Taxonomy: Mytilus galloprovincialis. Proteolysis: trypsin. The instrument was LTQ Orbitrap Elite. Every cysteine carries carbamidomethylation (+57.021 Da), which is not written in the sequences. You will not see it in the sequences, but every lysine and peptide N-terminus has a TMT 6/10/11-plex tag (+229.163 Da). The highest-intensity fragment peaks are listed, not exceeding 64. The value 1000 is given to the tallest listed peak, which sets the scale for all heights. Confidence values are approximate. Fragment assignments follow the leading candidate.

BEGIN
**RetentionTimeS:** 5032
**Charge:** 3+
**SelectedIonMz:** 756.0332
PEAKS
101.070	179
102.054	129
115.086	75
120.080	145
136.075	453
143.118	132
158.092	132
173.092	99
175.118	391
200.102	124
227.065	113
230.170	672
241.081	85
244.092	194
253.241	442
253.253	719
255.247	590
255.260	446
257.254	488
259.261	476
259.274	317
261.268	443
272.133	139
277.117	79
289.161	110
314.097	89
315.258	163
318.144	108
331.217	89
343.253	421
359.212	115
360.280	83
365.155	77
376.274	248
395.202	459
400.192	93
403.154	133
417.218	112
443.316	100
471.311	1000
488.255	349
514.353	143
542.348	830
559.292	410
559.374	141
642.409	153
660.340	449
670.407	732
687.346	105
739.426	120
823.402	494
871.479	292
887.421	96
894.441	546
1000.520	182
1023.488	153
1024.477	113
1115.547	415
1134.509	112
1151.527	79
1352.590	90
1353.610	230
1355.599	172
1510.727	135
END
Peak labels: 101.070 imm(Q); 102.054 imm(E); 136.075 imm(Y); 158.092 y1-NH3; 173.092 internal TA; 175.118 y1; 200.102 internal QA; 230.170 cleaved tag; 244.092 internal NE; 272.133 y2-NH3; 289.161 y2; 315.258 a1; 343.253 b1; 400.192 y3-NH3; 417.218 y3; 443.316 a2; 471.311 b2; 488.255 y4; 514.353 a3; 542.348 b3; 559.292 y5; 642.409 a4; 660.340 y6; 670.407 b4; 739.426 b5-H2O; 823.402 y7; 871.479 b6; 894.441 y8; 1000.520 b7; 1023.488 y9; 1115.547 b8; 1134.509 y10-NH3
Top hit: LQAQSNEDQEAYTAAQNR
ID confidence: secure, 99%
Could also be: none close
Matched intensity: 58% | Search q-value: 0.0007 | Protein match: Structural maintenance of chromosomes protein (MGAL_10B034073, A0A8B6DBH7) | Residues: 362-379 | Protein's organism: Mytilus galloprovincialis | Order not shown by the fragments: S5-N6